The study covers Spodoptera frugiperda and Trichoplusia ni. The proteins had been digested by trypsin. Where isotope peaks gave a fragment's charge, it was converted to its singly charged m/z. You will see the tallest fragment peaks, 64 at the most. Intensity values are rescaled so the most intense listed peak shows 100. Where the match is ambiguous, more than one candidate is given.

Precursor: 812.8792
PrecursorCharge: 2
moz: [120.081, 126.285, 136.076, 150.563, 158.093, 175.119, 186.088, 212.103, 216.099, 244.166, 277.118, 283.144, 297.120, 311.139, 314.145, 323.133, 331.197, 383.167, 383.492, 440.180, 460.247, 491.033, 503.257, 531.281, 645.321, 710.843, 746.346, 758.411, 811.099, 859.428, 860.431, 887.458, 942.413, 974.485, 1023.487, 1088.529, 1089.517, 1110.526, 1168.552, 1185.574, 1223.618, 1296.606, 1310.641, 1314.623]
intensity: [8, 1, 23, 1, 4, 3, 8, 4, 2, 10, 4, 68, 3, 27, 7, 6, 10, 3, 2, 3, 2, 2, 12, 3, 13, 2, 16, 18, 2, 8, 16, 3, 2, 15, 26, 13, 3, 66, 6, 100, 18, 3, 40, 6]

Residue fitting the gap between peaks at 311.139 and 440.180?
Subtraction gives 129.041, which matches the residue mass of glutamate (E) (129.043).

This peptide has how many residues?
The peptide has 14 residues.

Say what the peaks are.
244.166	y2 +PK
331.197	y3 +S
460.247	y4 +E
531.281	y5 +A
645.321	y6 +N
758.411	y7 +L
887.458	y8 +E
974.485	y9 +S
1088.529	y10 +N
1185.574	y11 +P
1314.623	y12 +E
311.139	b2 +YF
440.180	b3 +E
1168.552	y11-NH3
1296.606	y12-H2O
283.144	a2
158.093	int NA-CO
186.088	int NA
212.103	int PN
277.118	int FE
120.081	Imm-F
136.076	Imm-Y

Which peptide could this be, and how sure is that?
* YFEPNSELNAESPK | almost certain, 99%

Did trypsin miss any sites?
None.